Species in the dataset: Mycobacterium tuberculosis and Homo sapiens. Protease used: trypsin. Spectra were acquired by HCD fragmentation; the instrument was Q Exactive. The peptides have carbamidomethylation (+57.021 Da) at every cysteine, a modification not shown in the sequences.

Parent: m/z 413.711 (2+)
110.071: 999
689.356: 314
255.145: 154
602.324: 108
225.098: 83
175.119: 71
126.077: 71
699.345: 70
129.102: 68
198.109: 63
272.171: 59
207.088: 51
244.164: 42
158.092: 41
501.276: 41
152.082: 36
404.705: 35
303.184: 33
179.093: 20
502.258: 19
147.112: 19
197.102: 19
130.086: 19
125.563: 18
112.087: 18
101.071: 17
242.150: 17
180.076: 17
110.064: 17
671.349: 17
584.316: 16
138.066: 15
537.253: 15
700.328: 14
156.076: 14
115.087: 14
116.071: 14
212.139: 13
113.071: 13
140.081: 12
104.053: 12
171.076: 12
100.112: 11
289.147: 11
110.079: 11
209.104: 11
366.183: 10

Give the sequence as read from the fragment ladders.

Precursor m/z = 413.711, charge = 2+, neutral mass = 825.407 Da.

We read the y series from the C-terminus, starting from water plus a proton (19.018):
y1 175.119: +156.101 = R
y2 272.171: +97.052 = P
y4 501.276: +229.105 = tentatively Q + T, order unknown
y5 602.324: +101.048 = T
y6 689.356: +87.032 = S
Difference between MH+ and the last y ion: 137.06 = H

Reading, N- to C-terminus: HST{229.105}PR (unresolved stretches are given as masses).

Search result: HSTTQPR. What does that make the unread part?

- TQ: calculated 229.106, observed 229.105
Peptide mass: 825.409 Da (calculated).

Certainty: confident, 99%
Assigned peaks: y1 +R 175.119 | y2 +P 272.171 | y4 +TQ 501.276 | y5 +T 602.324 | y6 +S 689.356 | b2 +HS 225.098 | y1-NH3 158.092 | y2-NH3 255.145 | y5-H2O 584.316 | y6-H2O 671.349 | b2-H2O 207.088 | a2 197.102 | p-H2O^2 404.705 | imm Q 101.071 | imm H 110.071 | imm R-NH3 112.087